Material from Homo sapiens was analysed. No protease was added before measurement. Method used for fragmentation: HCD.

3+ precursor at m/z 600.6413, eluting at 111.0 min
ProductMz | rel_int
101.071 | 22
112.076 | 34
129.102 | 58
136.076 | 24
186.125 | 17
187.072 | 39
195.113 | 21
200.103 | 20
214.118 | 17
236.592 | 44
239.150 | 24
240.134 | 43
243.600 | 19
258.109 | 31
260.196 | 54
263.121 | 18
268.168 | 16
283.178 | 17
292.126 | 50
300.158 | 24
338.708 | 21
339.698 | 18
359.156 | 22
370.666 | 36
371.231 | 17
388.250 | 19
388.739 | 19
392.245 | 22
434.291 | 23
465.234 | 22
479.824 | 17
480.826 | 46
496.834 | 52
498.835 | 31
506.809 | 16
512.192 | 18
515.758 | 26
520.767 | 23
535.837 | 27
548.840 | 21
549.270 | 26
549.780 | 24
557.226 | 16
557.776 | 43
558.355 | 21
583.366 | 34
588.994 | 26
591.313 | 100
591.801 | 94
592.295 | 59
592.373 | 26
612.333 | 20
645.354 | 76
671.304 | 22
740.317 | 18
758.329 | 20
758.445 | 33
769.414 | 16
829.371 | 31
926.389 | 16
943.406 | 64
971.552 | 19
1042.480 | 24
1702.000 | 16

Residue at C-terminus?
It is leucine or isoleucine (L/I).

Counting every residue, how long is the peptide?
Residues: 17.

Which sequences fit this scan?
KDDPSQSANVLGEAQKL, very high, 99%

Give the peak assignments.
260.196 y(2)
388.250 y(3)
645.354 y(6)
758.445 y(7)
971.552 y(9)
359.156 b(3)
671.304 b(6)
758.329 b(7)
829.371 b(8)
943.406 b(9)
1042.480 b(10)
371.231 y(3)-17
263.121 b(5)-18(2+)
740.317 b(7)-18
370.666 b(7)-18(2+)
926.389 b(9)-17
258.109 int(GEA)
300.158 int(LGE)
101.071 immonium Q

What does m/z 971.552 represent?
Ion y(9) is the peak at m/z 971.552: the last 9 residues (NVLGEAQKL), charge 1+.

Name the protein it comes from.
Immunoglobulin G-binding protein A (spa, P38507, Staphylococcus aureus), residues 69 to 85.

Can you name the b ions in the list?
b3, b6, b7, b8, b9 and b10.